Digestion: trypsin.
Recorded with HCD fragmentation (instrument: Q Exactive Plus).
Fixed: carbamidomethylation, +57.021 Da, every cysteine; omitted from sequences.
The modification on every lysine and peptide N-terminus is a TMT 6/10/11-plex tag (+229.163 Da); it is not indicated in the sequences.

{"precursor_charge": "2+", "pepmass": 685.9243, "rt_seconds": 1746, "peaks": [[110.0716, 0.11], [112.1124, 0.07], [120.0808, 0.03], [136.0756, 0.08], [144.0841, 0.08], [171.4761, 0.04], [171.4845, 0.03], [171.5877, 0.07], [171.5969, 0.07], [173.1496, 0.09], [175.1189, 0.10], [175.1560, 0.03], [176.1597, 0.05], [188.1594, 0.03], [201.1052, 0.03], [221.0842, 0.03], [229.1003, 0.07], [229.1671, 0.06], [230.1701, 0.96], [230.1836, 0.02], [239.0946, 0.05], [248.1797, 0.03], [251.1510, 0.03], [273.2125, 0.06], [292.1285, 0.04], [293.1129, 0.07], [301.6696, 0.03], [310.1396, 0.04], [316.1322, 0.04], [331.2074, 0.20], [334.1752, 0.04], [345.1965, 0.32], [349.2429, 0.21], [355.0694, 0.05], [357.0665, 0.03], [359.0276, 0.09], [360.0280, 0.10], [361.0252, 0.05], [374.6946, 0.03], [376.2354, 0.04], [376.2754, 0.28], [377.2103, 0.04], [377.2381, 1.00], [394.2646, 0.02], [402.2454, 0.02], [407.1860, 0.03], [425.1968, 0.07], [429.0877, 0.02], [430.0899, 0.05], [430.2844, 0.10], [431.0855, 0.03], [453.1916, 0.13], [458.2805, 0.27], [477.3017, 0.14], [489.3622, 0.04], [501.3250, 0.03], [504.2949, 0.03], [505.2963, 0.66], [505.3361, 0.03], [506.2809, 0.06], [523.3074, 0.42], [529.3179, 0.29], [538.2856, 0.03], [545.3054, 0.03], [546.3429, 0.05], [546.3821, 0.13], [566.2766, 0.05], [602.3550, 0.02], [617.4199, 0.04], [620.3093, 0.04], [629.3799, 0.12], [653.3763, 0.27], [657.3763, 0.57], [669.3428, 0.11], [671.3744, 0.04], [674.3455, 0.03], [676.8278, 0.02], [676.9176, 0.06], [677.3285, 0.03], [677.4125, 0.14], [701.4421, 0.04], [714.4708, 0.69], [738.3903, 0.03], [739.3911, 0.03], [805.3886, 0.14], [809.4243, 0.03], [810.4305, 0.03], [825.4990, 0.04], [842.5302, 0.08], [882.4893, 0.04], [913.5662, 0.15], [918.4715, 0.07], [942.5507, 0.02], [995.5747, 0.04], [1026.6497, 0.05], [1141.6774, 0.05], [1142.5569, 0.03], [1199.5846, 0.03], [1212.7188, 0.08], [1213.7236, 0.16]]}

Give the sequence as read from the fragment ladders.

The uncharged mass of the precursor at m/z 685.9243 (2+) is 1369.834 Da.

y series read C-terminus first; origin at water plus a proton (19.018):
y1 376.2754: +357.2576 = K(+229.16)
y2 489.3622: +113.0868 = L/I
y3 546.3821: +57.0199 = G
y4 617.4199: +71.0378 = A
y5 714.4708: +97.0509 = P
y6 842.5302: +128.0594 = Q
y7 913.5662: +71.0360 = A
y8 1026.6497: +113.0835 = L/I
MH+ - last y ion: 344.19 = D with the terminal +229.16

Reading from the N-terminal end, the b series starts at a proton (1.007):
b1 345.1965: +344.1892 = D with the terminal +229.16
b2 458.2805: +113.0840 = L/I
b3 529.3179: +71.0374 = A
b4 657.3763: +128.0584 = Q
b ion 882.4893: +225.1130 = a gap that may be P + Q (this step gives no order)
b ion 995.5747: +113.0854 = L/I
Subtracting water and the last b ion from MH+: 357.26 = K(+229.16)

The matched peptide is DIAQPAGLK, calculated mass 1369.833 Da. The steps do not tell L from I, so the letters chosen there are not shown by the ladders.

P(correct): 99%
Assigned peaks: [(376.2754, "y(1)"), (489.3622, "y(2)"), (546.3821, "y(3)"), (617.4199, "y(4)"), (714.4708, "y(5)"), (842.5302, "y(6)"), (913.5662, "y(7)"), (1026.6497, "y(8)"), (345.1965, "b(1)"), (458.2805, "b(2)"), (529.3179, "b(3)"), (657.3763, "b(4)"), (882.4893, "b(7)"), (995.5747, "b(8)"), (825.4990, "y(6)-NH3"), (430.2844, "a(2)"), (501.3250, "a(3)"), (629.3799, "a(4)"), (676.9176, "parent-H2O++"), (677.4125, "parent-NH3++"), (230.1701, "cleaved tag")]